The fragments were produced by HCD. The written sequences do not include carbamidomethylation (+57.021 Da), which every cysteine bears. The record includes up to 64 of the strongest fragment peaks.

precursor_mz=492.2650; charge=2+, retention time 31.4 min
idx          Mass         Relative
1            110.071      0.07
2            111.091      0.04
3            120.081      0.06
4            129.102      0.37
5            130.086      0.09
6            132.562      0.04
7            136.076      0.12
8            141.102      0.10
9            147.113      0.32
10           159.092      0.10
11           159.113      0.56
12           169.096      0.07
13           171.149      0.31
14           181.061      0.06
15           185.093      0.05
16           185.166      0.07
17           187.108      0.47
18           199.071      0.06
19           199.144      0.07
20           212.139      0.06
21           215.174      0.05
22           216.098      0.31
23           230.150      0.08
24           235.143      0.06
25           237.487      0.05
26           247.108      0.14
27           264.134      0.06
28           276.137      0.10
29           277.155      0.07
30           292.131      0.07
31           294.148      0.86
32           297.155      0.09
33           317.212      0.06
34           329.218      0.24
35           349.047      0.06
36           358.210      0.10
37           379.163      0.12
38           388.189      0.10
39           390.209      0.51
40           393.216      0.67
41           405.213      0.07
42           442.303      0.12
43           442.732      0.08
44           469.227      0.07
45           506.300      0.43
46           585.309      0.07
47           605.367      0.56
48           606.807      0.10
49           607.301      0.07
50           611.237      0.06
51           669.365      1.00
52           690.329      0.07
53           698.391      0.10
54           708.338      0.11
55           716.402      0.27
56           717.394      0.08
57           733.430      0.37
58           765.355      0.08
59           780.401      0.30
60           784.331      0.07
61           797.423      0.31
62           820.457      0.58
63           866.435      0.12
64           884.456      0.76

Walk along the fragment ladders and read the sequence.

Precursor at m/z 492.2650 and 2+, hence neutral mass 982.515 Da.

With water plus a proton (19.018) as the starting point, the y ladder from the C-terminus reads:
y1 147.113: +128.095 = K
y2 294.148: +147.035 = M(+15.99)
y3 393.216: +99.068 = V
y4 506.300: +113.084 = L/I
y5 669.365: +163.065 = Y
y6 797.423: +128.058 = Q
y7 884.456: +87.033 = S
The whole peptide (MH+) lies 99.07 above the last y ion, matching V

The peptide in the match is VSQYLVM(ox)K, at 982.516 Da by calculation. Caveat: nothing in these steps tells L from I.

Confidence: 99%
Marked peaks: 129.102: y1-18, 130.086: y1-17, 136.076: Y immonium, 147.113: y1, 159.113: a2, 169.096: b2-18, 187.108: b2, 216.098: int(SQ), 230.150: y2-64, 264.134: int(QY-28), 276.137: y2-18, 277.155: int(YL), 292.131: int(QY), 294.148: y2, 297.155: b3-18, 329.218: y3-64, 379.163: int(SQY), 393.216: y3, 405.213: int(QYL), 442.303: y4-64, 442.732: y7^2, 506.300: y4, 605.367: y5-64, 669.365: y5, 733.430: y6-64, 780.401: y6-17, 797.423: y6, 820.457: y7-64, 884.456: y7